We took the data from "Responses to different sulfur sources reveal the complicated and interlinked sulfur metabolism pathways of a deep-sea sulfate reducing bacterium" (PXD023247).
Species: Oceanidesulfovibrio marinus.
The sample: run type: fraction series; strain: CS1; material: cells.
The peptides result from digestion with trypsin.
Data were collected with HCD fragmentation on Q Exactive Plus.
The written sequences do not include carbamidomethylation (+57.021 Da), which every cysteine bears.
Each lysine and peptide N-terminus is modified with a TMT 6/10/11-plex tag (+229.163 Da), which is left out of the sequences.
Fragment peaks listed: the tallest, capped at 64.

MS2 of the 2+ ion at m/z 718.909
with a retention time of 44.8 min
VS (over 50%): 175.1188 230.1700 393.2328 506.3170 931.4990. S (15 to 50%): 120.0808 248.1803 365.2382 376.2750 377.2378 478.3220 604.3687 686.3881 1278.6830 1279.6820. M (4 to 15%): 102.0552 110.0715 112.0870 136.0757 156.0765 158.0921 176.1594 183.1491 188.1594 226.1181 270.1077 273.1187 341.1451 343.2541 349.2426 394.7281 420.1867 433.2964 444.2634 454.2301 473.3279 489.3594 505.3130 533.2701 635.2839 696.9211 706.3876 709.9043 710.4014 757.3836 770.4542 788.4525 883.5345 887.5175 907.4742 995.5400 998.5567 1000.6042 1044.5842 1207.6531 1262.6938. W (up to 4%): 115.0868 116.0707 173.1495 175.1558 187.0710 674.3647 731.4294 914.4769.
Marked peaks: 112.0870 -> R-NH3 immonium, 120.0808 -> F immonium, 136.0757 -> Y immonium, 158.0921 -> y1-NH3, 175.1188 -> y1, 226.1181 -> PQ internal, 230.1700 -> cleaved tag, 273.1187 -> y2-NH3, 365.2382 -> a1, 393.2328 -> b1, 420.1867 -> y3-NH3, 478.3220 -> a2, 506.3170 -> b2, 533.2701 -> y4-NH3, 706.3876 -> y6, 709.9043 -> precursor-H2O 2+, 710.4014 -> precursor-NH3 2+, 731.4294 -> b4, 788.4525 -> b5, 887.5175 -> b6, 914.4769 -> y8-NH3, 931.4990 -> y8, 1000.6042 -> b7, 1044.5842 -> y9, 1262.6938 -> b9
Sequence: YIPQGVLFDR (prob. 99%)
PTMs: only the fixed ones; Formula: C65[13C]4H106N15[15N]O17; Theoretical neutral mass: 1435.8026 Da; Backbone bonds with an ion: 7 of 9; Protein: Periplasmic [NiFe] hydrogenase large subunit (DQK91_07035, A0A6P1ZIP9); Residues: 300-309; Taxon: Oceanidesulfovibrio marinus; Order not shown by the fragments: P3-Q4, F8-D9